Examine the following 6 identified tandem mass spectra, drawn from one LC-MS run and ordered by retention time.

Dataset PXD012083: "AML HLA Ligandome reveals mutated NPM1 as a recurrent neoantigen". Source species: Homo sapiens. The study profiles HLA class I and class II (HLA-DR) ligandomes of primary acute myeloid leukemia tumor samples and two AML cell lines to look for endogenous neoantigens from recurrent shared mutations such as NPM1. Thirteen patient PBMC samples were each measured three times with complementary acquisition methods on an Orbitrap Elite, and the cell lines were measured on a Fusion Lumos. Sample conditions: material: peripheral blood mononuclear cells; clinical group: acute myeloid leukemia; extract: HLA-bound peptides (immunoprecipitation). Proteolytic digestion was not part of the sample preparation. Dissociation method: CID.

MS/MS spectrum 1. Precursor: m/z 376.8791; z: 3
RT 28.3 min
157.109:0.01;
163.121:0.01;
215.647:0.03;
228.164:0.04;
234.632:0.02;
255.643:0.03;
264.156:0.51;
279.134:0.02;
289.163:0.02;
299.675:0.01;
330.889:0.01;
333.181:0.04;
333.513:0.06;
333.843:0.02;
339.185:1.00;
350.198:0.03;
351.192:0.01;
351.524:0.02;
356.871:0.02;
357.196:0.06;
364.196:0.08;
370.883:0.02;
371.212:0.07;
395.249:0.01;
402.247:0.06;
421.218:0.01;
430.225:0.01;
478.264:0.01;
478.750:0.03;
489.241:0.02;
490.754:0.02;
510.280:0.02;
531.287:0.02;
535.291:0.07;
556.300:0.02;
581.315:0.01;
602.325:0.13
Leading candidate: RRVDAENRL
ID confidence: almost certain
Could also be: none found
Error: -0.4 ppm
Bond coverage: 5 of 8
Peak annotations:
* 157.109 = b2++
* 255.643 = b4-NH3++
* 264.156 = b4++
* 299.675 = b5++
* 364.196 = b6++
* 395.249 = b3-NH3
* 402.247 = y3
* 421.218 = b7++
* 490.754 = b8-NH3++
* 510.280 = b4-NH3
* 531.287 = y4
* 581.315 = b5-NH3
* 602.325 = y5

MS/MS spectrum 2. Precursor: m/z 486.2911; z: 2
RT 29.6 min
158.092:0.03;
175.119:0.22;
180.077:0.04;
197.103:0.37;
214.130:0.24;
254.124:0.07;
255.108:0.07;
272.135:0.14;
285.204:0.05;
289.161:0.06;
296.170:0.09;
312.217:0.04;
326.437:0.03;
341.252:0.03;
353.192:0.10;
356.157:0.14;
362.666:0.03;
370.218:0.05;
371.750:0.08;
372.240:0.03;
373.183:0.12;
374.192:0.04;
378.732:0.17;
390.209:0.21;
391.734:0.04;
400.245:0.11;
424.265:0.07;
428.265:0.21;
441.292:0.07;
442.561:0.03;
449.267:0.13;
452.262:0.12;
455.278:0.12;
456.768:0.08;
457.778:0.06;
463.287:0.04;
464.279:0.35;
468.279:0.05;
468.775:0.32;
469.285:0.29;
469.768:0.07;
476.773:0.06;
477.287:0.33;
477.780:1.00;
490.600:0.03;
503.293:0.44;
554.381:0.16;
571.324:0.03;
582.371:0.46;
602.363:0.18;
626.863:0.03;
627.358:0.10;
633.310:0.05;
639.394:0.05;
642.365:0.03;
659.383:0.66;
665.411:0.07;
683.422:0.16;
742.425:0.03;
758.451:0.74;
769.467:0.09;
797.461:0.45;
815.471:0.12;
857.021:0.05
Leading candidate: GRVGVITNR
ID confidence: almost certain
Could also be: none found
Error: +0.4 ppm
Bond coverage: 8 of 8
Peak annotations:
* 158.092 = y1-NH3
* 175.119 = y1
* 197.103 = b2-NH3
* 214.130 = b2
* 272.135 = y2-NH3
* 285.204 = a3
* 289.161 = y2
* 296.170 = b3-NH3
* 353.192 = b4-NH3
* 370.218 = b4
* 373.183 = y3-NH3
* 390.209 = y3
* 441.292 = a5
* 449.267 = y8-NH3++
* 452.262 = b5-NH3
* 457.778 = y8++
* 469.285 = b5
* 477.287 = precursor-H2O++
* 477.780 = precursor-NH3++
* 503.293 = y4
* 554.381 = a6
* 582.371 = b6
* 602.363 = y5
* 659.383 = y6
* 665.411 = b7-H2O
* 683.422 = b7
* 758.451 = y7
* 769.467 = a8
* 797.461 = b8

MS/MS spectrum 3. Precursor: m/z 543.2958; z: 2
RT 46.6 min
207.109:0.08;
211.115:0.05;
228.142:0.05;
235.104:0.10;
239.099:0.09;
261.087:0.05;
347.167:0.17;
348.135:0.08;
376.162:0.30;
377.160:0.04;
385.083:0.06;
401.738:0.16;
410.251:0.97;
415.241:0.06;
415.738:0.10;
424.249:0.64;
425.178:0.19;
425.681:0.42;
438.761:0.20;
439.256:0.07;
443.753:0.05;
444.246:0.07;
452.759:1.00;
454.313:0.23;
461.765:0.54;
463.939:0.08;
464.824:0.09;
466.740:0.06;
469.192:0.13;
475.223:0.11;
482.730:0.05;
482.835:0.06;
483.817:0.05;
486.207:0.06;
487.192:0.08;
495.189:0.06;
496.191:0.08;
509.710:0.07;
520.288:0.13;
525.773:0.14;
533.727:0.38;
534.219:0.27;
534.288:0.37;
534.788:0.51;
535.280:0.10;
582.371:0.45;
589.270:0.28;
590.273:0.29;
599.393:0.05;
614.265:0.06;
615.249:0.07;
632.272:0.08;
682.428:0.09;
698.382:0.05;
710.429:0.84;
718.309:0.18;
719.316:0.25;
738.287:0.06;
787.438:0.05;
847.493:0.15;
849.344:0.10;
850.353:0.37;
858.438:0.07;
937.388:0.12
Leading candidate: ARILQQHGY
ID confidence: almost certain
Could also be: none found
Error: -0.7 ppm
Bond coverage: 6 of 8
Peak annotations:
* 228.142 = b2
* 239.099 = y2
* 376.162 = y3
* 415.241 = b7-H2O++
* 415.738 = b7-NH3++
* 424.249 = b7++
* 443.753 = b8-H2O++
* 444.246 = b8-NH3++
* 452.759 = b8++
* 454.313 = b4
* 486.207 = y4-H2O
* 487.192 = y4-NH3
* 534.288 = precursor-H2O++
* 534.788 = precursor-NH3++
* 582.371 = b5
* 615.249 = y5-NH3
* 632.272 = y5
* 710.429 = b6
* 847.493 = b7
* 858.438 = y7

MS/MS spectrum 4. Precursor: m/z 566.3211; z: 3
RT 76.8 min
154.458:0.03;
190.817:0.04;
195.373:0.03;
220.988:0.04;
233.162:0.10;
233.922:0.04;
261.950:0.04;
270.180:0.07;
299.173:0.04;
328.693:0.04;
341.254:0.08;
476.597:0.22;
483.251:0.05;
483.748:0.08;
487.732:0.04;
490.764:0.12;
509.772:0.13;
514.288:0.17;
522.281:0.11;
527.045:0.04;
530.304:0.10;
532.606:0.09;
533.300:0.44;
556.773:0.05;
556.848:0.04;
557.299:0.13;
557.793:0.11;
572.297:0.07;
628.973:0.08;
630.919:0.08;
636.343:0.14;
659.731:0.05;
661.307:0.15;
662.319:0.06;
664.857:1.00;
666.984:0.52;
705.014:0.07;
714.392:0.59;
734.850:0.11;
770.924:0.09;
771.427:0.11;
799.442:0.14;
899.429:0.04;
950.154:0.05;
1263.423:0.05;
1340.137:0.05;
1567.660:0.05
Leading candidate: VGIVGKYGTRYGASLR
ID confidence: highly likely
Could also be: none found
Error: -0.3 ppm
Bond coverage: 7 of 15
Peak annotations:
* 270.180 = b3
* 476.597 = y13+++
* 490.764 = y9++
* 514.288 = y14+++
* 533.300 = y15+++
* 572.297 = y10++
* 636.343 = y11++
* 664.857 = y12++
* 714.392 = y13++
* 770.924 = y14++
* 771.427 = y14++ iso1
* 799.442 = y15++

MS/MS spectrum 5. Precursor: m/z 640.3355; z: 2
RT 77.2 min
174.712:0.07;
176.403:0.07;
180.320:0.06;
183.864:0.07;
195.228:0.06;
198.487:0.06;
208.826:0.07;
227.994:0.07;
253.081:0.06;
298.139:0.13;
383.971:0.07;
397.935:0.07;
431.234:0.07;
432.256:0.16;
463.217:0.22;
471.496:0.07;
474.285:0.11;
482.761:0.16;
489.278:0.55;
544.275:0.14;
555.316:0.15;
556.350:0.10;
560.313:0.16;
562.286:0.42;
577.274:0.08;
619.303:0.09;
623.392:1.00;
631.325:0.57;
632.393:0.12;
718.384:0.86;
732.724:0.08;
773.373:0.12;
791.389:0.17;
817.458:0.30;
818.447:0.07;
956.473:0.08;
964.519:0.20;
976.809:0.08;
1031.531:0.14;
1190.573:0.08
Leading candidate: DTVFVGTAGTVGR
ID confidence: almost certain
Could also be: none found
Error: -0.3 ppm
Bond coverage: 7 of 12
Peak annotations:
* 298.139 = b3-H2O
* 432.256 = y4
* 463.217 = b4
* 482.761 = y10++
* 489.278 = y5
* 544.275 = b5-H2O
* 560.313 = y6
* 562.286 = b5
* 619.303 = b6
* 631.325 = precursor-H2O++
* 718.384 = y8
* 773.373 = b8-H2O
* 791.389 = b8
* 817.458 = y9
* 964.519 = y10

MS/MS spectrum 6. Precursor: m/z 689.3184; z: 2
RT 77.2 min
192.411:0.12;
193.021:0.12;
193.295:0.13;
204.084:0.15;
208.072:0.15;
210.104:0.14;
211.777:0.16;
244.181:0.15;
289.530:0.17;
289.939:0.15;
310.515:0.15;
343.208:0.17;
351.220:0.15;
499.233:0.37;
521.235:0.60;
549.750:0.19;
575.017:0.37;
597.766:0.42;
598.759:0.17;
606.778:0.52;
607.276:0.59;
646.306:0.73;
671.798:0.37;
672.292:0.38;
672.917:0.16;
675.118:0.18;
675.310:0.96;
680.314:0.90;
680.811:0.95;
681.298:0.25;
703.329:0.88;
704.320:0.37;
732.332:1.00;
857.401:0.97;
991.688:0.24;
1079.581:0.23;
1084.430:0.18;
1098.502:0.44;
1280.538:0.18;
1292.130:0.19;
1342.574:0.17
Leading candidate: RGGGGNFGPGPGSNF
ID confidence: highly likely
Could also be: none found
Error: +0.1 ppm
Bond coverage: 6 of 14
Peak annotations:
* 499.233 = b6
* 521.235 = y5
* 606.778 = b14++
* 607.276 = b14++ iso1
* 646.306 = b7
* 675.310 = y7
* 680.314 = precursor-H2O++
* 680.811 = precursor-NH3++
* 703.329 = b8
* 732.332 = y8
* 857.401 = b10
* 1098.502 = b13